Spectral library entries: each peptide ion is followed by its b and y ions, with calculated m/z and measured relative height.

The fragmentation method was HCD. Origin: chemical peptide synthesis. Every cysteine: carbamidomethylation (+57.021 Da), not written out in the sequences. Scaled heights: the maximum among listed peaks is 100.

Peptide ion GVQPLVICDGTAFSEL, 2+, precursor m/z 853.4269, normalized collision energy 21
(157.097,6%) (b2+)
(261.145,8%) (y2+)
(285.156,19%) (b3+)
(348.177,16%) (y3+)
(495.245,4%) (y4+)
(495.293,5%) (b5+)
(566.282,3%) (y5+)
(594.361,100%) (b6+)
(667.330,20%) (y6+)
(707.445,40%) (b7+)
(839.378,5%) (y8+)
(867.476,5%) (b8+)
(999.409,32%) (y9+)
(1112.493,75%) (y10+)
(1140.572,4%) (b11+)
(1211.609,15%) (b12+)
(1358.677,12%) (b13+)
(1421.698,13%) (y13+)
(1445.709,18%) (b14+)

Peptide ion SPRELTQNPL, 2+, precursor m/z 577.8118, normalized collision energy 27
(132.102,1%) (y1+)
(229.155,90%) (y2+)
(341.193,1%) (b3+)
(343.198,9%) (y3+)
(406.717,2%) (b7++)
(463.738,11%) (b8++)
(470.236,1%) (b4+)
(471.256,1%) (y4+)
(512.265,6%) (b9++)
(572.304,1%) (y5+)
(583.320,5%) (b5+)
(684.367,6%) (b6+)
(685.388,1%) (y6+)
(812.426,25%) (b7+)
(926.469,100%) (b8+)

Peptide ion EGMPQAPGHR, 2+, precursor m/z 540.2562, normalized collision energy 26
(175.119,6%) (y1+)
(187.071,12%) (b2+)
(318.112,7%) (b3+)
(381.704,100%) (y7++)
(447.224,9%) (y8++)
(466.252,34%) (y4+)
(537.289,18%) (y5+)
(614.260,5%) (b6+)
(665.348,5%) (y6+)
(762.401,54%) (y7+)
(905.393,2%) (b9+)

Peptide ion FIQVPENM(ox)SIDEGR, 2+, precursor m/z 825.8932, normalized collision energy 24
(175.119,1%) (y1+)
(232.140,2%) (y2+)
(261.160,9%) (b2+)
(361.183,4%) (y3+)
(389.218,84%) (b3+)
(469.206,1%) (y8++)
(476.210,3%) (y4+)
(488.287,24%) (b4+)
(533.727,1%) (y9++)
(582.253,31%) (y10++)
(585.340,1%) (b5+)
(589.294,1%) (y5+)
(631.788,7%) (y11++)
(676.326,2%) (y6+)
(695.817,7%) (y12++)
(714.382,1%) (b6+)
(752.359,1%) (y13++)
(823.361,1%) (y7+)
(828.425,1%) (b7+)
(937.404,2%) (y8+)
(975.460,1%) (b8+)
(1062.492,1%) (b9+)
(1066.447,2%) (y9+)
(1163.500,100%) (y10+)
(1175.577,1%) (b10+)
(1262.568,11%) (y11+)
(1290.604,1%) (b11+)
(1390.627,3%) (y12+)
(1419.646,1%) (b12+)

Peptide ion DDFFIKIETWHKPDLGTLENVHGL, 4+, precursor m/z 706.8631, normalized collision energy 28
(132.102,14%) (y1+)
(189.123,5%) (y2+)
(231.061,28%) (b2+)
(270.150,3%) (y5++)
(326.182,44%) (y3+)
(334.672,4%) (y6++)
(378.130,31%) (b3+)
(391.214,35%) (y7++)
(425.251,11%) (y4+)
(441.738,6%) (y8++)
(525.198,19%) (b4+)
(539.294,46%) (y5+)
(591.626,6%) (b14+++)
(606.316,4%) (y16+++)
(632.830,8%) (y12++)
(638.282,5%) (b5+)
(648.328,9%) (b16+++)
(668.336,100%) (y6+)
(682.011,15%) (b17+++)
(696.878,8%) (y13++)
(719.705,10%) (b18+++)
(729.723,9%) (y19+++)
(762.720,12%) (b19+++)
(765.407,16%) (y14++)
(767.418,23%) (y20+++)
(780.896,8%) (b12++)
(781.420,50%) (y7+)
(800.734,5%) (b20+++)
(816.441,37%) (y21+++)
(858.447,7%) (y15++)
(865.464,27%) (y22+++)
(879.461,10%) (b7+)
(882.468,15%) (y8+)
(908.971,6%) (y16++)
(939.489,12%) (y9+)
(943.478,13%) (b15++)
(971.989,15%) (b16++)
(973.492,7%) (y17++)
(1008.504,6%) (b8+)
(1022.512,28%) (b17++)
(1264.653,5%) (y12+)